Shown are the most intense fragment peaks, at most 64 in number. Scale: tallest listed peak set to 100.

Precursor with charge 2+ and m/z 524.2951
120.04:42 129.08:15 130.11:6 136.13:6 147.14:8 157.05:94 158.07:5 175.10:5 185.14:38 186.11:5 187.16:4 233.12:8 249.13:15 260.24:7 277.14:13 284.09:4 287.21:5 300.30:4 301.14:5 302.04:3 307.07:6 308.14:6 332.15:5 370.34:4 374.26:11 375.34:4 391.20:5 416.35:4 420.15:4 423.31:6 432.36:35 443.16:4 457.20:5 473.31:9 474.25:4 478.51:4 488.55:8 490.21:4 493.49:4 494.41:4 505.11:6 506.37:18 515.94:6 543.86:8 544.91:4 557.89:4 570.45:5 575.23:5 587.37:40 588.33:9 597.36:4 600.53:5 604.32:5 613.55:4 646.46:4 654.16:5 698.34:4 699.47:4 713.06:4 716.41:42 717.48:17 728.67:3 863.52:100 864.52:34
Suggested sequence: ALFENVNIK (confidence 99%)
Molecular formula: C48H78N12O14
Precursor error: -0.4 ppm
Protein match: ABC transporter related (Ccel_1367, B8I1C3)
Taxon: Ruminiclostridium cellulolyticum
Stretches of unproven order: A1-L2
Explained peaks:
| m/z | ion |
|---|---|
| 120.04 | imm F |
| 129.08 | y1-H2O |
| 147.14 | y1 |
| 157.05 | a2 |
| 185.14 | b2 |
| 260.24 | y2 |
| 332.15 | b3 |
| 374.26 | y3 |
| 375.34 | y3 isotope |
| 432.36 | y7++ |
| 443.16 | b4-H2O |
| 473.31 | y4 |
| 474.25 | y4 isotope |
| 575.23 | b5 |
| 587.37 | y5 |
| 588.33 | y5 isotope |
| 698.34 | y6-H2O |
| 716.41 | y6 |
| 717.48 | y6 isotope |
| 863.52 | y7 |
| 864.52 | y7 isotope |

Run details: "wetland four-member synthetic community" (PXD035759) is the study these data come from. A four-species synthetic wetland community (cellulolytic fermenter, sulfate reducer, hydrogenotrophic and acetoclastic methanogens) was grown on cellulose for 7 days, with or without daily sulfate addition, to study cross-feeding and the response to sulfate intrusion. The sample: organism: Ruminiclostridium cellulolyticum + Desulfovibrio vulgaris + Methanospirillum hungatei + Methanosaeta concilii; strain: H10 + Hildenborough + JF-1 + GP6; material: cells (quad-culture cell pellet); medium: modified VM medium with 10 g/L cellulose. For digestion, trypsin was used. Precursors were fragmented using HCD; instrument: LTQ Orbitrap Elite. Low-resolution MS/MS; allow 0.5 m/z on fragment masses.